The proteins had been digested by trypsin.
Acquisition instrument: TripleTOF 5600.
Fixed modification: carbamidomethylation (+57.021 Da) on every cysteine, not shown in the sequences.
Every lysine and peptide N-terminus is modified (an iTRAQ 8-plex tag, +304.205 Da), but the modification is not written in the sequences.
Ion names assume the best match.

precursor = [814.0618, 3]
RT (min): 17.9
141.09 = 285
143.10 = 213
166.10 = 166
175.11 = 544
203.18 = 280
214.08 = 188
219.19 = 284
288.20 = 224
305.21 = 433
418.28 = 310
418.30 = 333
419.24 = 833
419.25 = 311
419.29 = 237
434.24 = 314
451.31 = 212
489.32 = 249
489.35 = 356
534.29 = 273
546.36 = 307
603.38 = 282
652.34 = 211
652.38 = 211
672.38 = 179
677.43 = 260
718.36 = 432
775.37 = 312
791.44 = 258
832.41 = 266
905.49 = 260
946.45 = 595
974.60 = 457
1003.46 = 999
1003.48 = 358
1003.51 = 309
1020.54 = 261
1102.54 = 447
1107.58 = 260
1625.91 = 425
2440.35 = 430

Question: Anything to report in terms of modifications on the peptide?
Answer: Yes, the peptide bears deamidation on N9 and deamidation on N22.

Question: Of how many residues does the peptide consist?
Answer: 25 amino acid residues.

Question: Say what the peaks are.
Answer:
- 288.20: y2 +LR
- 419.24: y3 +M
- 718.36: y6 +PSN[Deamidated]
- 775.37: y7 +G
- 832.41: y8 +G
- 946.45: y10 +GG
- 1003.46: y11 +G
- 1102.54: y12 +V
- 418.30: b1 +L
- 546.36: b3 +AG
- 603.38: b4 +G
- 791.44: b6 +ST
- 905.49: b8 +GG
- 1020.54: b9 +N[Deamidated]
- 1107.58: b10 +S
- 1003.51: b9-17

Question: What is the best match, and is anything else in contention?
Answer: LAGGSTGGN[Deamidated]SSGSVGGGGGPSN[Deamidated]MLR (confidence 0.90) / LAGGSTGGNSSGSVGGGGGPSN[Deamidated]MLR selected as M+1 (confidence 0.05)

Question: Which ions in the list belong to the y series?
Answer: y2, y3, y6, y7, y8, y10, y11 and y12.

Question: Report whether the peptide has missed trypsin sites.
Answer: None were missed.